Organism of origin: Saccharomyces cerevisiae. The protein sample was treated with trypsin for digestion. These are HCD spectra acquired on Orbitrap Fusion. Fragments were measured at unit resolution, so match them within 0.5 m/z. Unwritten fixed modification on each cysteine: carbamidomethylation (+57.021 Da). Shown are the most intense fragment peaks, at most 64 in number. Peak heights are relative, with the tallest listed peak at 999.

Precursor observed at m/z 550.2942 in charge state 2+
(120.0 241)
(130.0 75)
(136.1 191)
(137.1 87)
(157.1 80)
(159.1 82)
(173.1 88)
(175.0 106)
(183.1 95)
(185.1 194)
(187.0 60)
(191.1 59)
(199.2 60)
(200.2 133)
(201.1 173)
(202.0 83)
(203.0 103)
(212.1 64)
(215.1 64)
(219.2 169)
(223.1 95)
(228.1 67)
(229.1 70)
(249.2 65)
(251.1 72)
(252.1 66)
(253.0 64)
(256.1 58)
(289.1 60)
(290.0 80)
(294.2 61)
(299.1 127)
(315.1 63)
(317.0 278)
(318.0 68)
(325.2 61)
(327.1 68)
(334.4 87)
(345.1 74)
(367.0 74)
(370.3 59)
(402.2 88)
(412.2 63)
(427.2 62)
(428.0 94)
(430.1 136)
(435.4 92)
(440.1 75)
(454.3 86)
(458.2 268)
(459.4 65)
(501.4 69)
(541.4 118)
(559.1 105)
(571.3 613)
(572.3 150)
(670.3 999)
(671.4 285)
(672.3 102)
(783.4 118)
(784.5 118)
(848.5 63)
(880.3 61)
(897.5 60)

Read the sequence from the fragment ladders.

A precursor at m/z 550.2942 with charge 2+ means a neutral mass of 1098.574 Da.

y series, read from the C-terminus, starting from water plus a proton (19.018):
y? 185.1: +166.1 = a stretch of undetermined residues
y? 345.1: +160.0 = C(+57.02)
y? 458.2: +113.1 = L/I
y? 571.3: +113.1 = L/I
y? 670.3: +99.0 = V
y? 783.4: +113.1 = L/I
y? 897.5: +114.1 = N
MH+ - last y ion: 202.1 = maybe A + M, or D + S, or T + T; order not shown

From a start of one proton (1.007), the b ions read from the N-terminal end:
b2 203.0: +202.0 = maybe A + M, or D + S, or T + T; order not shown
b3 317.0: +114.0 = N
b4 430.1: +113.1 = L/I

Sequence with mass gaps: [gap 202.0]NLVLLC[gap 166.1]. Leu and Ile weigh the same, so both are written L.

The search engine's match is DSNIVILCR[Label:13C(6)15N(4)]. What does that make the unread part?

DS weighs 202.059, for the gap of 202.0.
R[Label:13C(6)15N(4)] weighs 166.109, for the gap of 166.1.
Total: 1098.573 Da calculated, 1098.574 Da from the precursor.

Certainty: very high, 99%
Peak identities: y5 at 670.3, y4 at 571.3, y5 iso1 at 671.4, b3 at 317.0, y3 at 458.2, y1 at 185.1, y4 iso1 at 572.3, b4 at 430.1, b3-H2O at 299.1, precursor-H2O++ at 541.4, y6 at 783.4, a2 at 175.0, b2 at 203.0, a4 at 402.2, y3-H2O at 440.1, y2 at 345.1, y2-H2O at 327.1, y3 iso1 at 459.4, b4-H2O at 412.2, y7 at 897.5, a3 at 289.1